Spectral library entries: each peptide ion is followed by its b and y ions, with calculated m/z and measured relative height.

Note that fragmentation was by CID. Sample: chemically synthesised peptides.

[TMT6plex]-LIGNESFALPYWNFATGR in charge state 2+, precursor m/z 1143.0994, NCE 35
1111.532 [100] "y9"
1174.667 [54] "b9"
1061.583 [52] "b8"
1224.616 [23] "y10"
990.546 [20] "b7"
756.445 [19] "b5"
1529.754 [19] "y13"
1295.653 [17] "y11"
1829.861 [17] "y16"
843.477 [13] "b6"
1942.945 [11] "y17"
627.403 [10] "b4"
1442.722 [10] "y12"
456.338 [9] "b2"
851.416 [8] "y7"
343.254 [7] "b1"
665.337 [5] "y6"
513.360 [4] "b3"
1014.479 [4] "y8"
1658.796 [4] "y14"
551.294 [3] "y5"
1434.783 [3] "b11"
1772.839 [3] "y15"
648.330 [2] "y11++"
1620.862 [2] "b12"
1734.905 [2] "b13"
404.225 [1] "y4"
915.434 [1] "y16++"
1271.720 [1] "b10"
1881.974 [1] "b14"
1953.011 [1] "b15"

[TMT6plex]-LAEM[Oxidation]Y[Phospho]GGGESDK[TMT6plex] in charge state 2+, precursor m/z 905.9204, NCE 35
376.276 [100] "y1"
1435.565 [74] "b11"
543.334 [40] "b3"
578.335 [37] "y3"
878.442 [31] "y7"
414.291 [28] "b2"
1233.506 [27] "b9"
343.254 [23] "b1"
1268.507 [21] "y9"
1468.586 [19] "y11"
1121.471 [12] "y8"
764.399 [11] "y5"
821.420 [11] "y6"
933.399 [11] "b5"
491.303 [10] "y2"
690.369 [10] "b4"
707.377 [7] "y4"
990.421 [6] "b6"
1047.442 [6] "b7"
1320.538 [6] "b10"
1104.463 [5] "b8"
734.797 [3] "y11++"
561.239 [2] "y8++"
634.757 [1] "y9++"

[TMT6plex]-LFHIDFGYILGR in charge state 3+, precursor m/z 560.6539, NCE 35
428.250 [100] "b5++"
627.382 [50] "b3"
940.489 [48] "y8"
314.194 [42] "b3++"
678.393 [40] "y6"
530.295 [39] "b7++"
825.462 [39] "y7"
490.323 [28] "b2"
501.784 [26] "b6++"
458.309 [17] "y4"
621.372 [16] "y5"
370.736 [13] "b4++"
611.827 [12] "b8++"
345.224 [11] "y3"
668.369 [11] "b9++"
229.658 [7] "y4++"
527.290 [7] "y9++"
413.235 [5] "y7++"
1053.573 [5] "y9"
470.748 [4] "y8++"
595.819 [4] "y10++"
753.421 [4] "b11++"
232.140 [3] "y2"
343.254 [3] "b1"
669.354 [3] "y11++"
724.911 [3] "b10++"
855.493 [3] "b5"
175.119 [1] "y1"
740.466 [1] "b4"

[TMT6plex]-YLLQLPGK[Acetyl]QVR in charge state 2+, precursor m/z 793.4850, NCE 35
726.426 [100] "y6"
747.460 [73] "b4"
506.318 [62] "b2"
393.234 [61] "b1"
860.544 [51] "b5"
619.402 [48] "b3"
839.510 [26] "y7"
967.568 [26] "y8"
1080.652 [16] "y9"
592.866 [9] "b8++"
629.373 [6] "y5"
1193.736 [6] "y10"
402.246 [5] "y3"
572.352 [3] "y4"
706.429 [2] "b10++"
1014.619 [2] "b7"
1184.724 [2] "b8"
1312.783 [2] "b9"
274.187 [1] "y2"
1411.851 [1] "b10"

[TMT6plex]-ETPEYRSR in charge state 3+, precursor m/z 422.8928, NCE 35
291.161 [100] "y4++"
686.356 [28] "b4"
460.260 [9] "b2"
454.733 [7] "y7++"
359.213 [5] "b1"
557.313 [4] "b3"
262.151 [3] "y2"
546.780 [3] "b7++"
175.119 [2] "y1"
404.209 [2] "y6++"
503.264 [2] "b6++"

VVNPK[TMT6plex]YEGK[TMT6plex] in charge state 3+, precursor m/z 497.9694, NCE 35
590.361 [100] "y6++"
647.382 [40] "y7++"
433.297 [27] "y2"
465.784 [25] "b6++"
313.187 [15] "b3"
530.305 [13] "b7++"
562.340 [12] "y3"
725.403 [8] "y4"
199.144 [7] "b2"
376.276 [7] "y1"
384.252 [7] "b5++"
410.240 [3] "b4"
541.834 [2] "y5++"
558.816 [2] "b8++"
363.205 [1] "y4++"